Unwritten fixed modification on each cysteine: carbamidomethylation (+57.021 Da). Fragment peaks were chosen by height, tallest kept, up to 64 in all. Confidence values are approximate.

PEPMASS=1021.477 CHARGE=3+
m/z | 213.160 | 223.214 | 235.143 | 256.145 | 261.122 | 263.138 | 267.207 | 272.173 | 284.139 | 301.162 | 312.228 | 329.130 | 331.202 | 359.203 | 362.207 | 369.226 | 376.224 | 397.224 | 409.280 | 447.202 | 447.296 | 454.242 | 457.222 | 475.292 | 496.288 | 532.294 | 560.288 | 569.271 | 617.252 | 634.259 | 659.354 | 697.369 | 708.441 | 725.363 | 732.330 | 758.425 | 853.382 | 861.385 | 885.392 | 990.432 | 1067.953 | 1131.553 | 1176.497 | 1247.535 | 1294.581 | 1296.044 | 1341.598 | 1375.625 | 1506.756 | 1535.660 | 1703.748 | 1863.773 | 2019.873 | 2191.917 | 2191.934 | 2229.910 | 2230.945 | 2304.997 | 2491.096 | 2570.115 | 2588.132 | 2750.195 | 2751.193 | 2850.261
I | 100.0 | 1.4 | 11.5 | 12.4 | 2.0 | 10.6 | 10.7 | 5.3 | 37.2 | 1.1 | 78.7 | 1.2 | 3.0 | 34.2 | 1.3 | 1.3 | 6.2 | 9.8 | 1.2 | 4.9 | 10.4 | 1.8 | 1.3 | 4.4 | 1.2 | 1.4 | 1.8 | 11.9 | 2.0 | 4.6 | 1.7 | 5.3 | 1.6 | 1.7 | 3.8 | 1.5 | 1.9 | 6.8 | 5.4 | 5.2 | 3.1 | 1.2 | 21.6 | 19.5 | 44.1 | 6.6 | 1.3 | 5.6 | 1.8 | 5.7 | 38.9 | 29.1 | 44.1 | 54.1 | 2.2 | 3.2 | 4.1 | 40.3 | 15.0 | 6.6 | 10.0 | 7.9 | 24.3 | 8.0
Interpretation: VLVYPWIGDGVCPACKAGEENLCDSPR, probability 99%
Mods: only the fixed ones | Elemental formula: C132H204N36O42S3 | Calculated mass: 3061.4096 Da | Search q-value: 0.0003 | Protein: NAD-dependent alcohol dehydrogenase (adh2, A0A060HK42) | Taxon: Nitrososphaera viennensis | Neutral mass: 3061.409 Da
Peak annotations: 213.160 b_2, 235.143 internal VY-CO, 256.145 internal PW-CO, 261.122 internal YP, 263.138 internal VY, 272.173 y_2, 284.139 internal PW, 312.228 b_3, 329.130 internal CPA, 359.203 y_3, 376.224 internal LVY, 397.224 internal PWI, 447.202 internal YPW, 447.296 a_4, 454.242 internal PWIG, 457.222 internal PACK, 475.292 b_4, 560.288 internal YPWI, 569.271 internal PWIGD, 634.259 y_5, 758.425 b_6, 861.385 y_7, 990.432 y_8, 1067.953 y_19(2+), 1176.497 y_10, 1247.535 y_11, 1294.581 y_23(2+), 1375.625 y_12, 1535.660 y_13, 1703.748 y_15, 1863.773 y_16, 2019.873 y_18, 2191.917 y_20, 2304.997 y_21, 2491.096 y_22, 2570.115 y_23-H2O, 2588.132 y_23, 2751.193 y_24, 2850.261 y_25

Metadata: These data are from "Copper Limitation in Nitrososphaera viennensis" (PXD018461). Sample origin: Nitrososphaera viennensis EN76. Sample conditions: strain: EN76; material: cells; treatment: copper limitation (TETA chelator); time: 13 days; extract: TRIzol protein extract. The protease used was trypsin. The mass spectrometer used for acquisition was Q Exactive Plus. Fragment m/z values are singly charged equivalents where a charge could be assigned, and as recorded otherwise.